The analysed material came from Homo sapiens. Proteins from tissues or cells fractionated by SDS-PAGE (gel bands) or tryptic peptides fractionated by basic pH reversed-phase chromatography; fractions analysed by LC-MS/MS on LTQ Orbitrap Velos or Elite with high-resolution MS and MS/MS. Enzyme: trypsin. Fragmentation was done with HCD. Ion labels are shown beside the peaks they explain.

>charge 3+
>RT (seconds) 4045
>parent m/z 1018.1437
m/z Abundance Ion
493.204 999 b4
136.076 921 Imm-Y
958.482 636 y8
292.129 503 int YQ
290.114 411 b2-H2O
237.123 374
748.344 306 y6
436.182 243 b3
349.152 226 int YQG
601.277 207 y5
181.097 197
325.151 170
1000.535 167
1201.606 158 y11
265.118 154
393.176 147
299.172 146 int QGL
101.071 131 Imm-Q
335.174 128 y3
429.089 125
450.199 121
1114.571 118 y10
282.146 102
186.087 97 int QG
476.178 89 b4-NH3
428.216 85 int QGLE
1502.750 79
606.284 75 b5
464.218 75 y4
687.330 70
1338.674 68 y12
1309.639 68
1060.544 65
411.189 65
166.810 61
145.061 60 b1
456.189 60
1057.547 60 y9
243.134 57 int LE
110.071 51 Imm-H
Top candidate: (carb)-TYQGLESLEEVC(cam)VYHSGVPIFHEGMK
P(correct): 99%
Modifications: carbamylation on the N-terminus and carbamidomethylation on C12; Formula: C135H202N34O43S2; Error: -0.4 ppm; Intensity explained: 74%; Cleavages seen: 13 of 25; Protein: Cysteine and histidine-rich domain-containing protein 1 (CHORDC1, Q9UHD1); Location: 165-190; Precursor neutral mass: 3051.409 Da